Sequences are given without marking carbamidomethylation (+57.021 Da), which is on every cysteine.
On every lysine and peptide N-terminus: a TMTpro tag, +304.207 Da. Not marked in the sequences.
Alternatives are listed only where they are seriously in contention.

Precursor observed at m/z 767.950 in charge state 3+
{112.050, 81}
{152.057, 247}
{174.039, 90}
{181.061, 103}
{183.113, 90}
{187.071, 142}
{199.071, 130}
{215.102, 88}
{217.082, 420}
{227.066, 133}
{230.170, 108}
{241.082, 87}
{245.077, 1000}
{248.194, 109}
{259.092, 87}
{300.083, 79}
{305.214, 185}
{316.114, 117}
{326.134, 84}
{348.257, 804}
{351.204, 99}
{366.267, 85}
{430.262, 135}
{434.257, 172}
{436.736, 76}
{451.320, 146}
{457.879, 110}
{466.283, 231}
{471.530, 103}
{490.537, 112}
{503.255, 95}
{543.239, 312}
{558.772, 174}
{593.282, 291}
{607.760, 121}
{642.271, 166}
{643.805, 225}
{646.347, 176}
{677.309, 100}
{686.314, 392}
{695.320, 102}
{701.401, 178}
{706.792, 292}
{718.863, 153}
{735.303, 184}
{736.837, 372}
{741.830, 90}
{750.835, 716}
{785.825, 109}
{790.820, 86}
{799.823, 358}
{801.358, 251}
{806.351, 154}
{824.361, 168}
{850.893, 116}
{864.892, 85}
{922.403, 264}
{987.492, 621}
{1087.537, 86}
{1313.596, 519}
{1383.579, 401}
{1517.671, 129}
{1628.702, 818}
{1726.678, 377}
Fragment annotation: b9++ (543.239), b10++ +E (607.760), y2-H2O+ (245.077), b5-H3PO4+ (701.401), b5-H3PO4++ (351.204), b8-H3PO4++ (436.736), b9-H3PO4+ (987.492), b10-H3PO4++ (558.772), b11-H3PO4++ (642.271), b12-H3PO4++ (706.792), b14-H3PO4++ (799.823), precursor-H3PO4+++ (735.303), internal-EGE (316.114), intact tag (305.214)
Candidates, best first:
#1 RGGGS(+79.97)GGGDES(+79.97)EGEEVDED: 90%
Modifications: phosphorylation on S5 and phosphorylation on S11; Calculated monoisotopic mass: 2300.8280 Da; Intensity explained: 27%; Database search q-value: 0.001; Organism: Mus musculus; Stretches of unproven order: R1-D9, S11-D19

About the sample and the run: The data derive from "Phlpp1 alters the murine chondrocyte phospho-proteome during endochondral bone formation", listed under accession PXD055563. The sample was taken from Mus musculus. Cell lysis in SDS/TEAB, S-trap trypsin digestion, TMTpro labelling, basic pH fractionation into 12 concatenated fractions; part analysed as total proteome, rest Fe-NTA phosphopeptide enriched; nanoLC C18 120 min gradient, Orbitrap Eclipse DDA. Sample conditions: material: chondrocytes; extract: phosphopeptide enriched (Fe-NTA); fraction: 03. Digest: trypsin.